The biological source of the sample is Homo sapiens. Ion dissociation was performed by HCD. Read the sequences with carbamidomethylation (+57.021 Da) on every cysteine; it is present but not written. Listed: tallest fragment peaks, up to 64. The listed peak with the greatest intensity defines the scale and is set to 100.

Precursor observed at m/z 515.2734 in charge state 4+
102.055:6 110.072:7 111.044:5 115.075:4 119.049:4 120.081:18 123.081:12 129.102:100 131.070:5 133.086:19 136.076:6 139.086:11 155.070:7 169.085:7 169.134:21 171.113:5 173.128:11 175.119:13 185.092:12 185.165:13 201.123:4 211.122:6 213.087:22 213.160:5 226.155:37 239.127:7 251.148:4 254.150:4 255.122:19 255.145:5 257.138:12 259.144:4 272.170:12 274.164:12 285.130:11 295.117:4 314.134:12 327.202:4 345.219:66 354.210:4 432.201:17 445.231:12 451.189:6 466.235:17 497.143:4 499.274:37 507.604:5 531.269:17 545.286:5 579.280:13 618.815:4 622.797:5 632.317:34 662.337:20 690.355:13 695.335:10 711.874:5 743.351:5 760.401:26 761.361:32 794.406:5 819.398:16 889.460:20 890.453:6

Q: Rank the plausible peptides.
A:
1. PDTPKPVSFTVKETVCPR (confidence 99%)

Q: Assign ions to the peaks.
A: {"imm(E)": 102.06, "imm(F)": 120.08, "y1": 175.12, "a2": 185.09, "b2": 213.09, "y2-NH3": 255.15, "y2": 272.17, "b3": 314.13, "TPK internal": 327.20, "y3": 432.20, "y7++": 445.23, "y4": 531.27, "y9++": 545.29, "y5": 632.32, "y11++": 662.34, "y12++": 711.87, "y6-H2O": 743.35, "y13++": 760.40, "y6": 761.36, "y7": 889.46}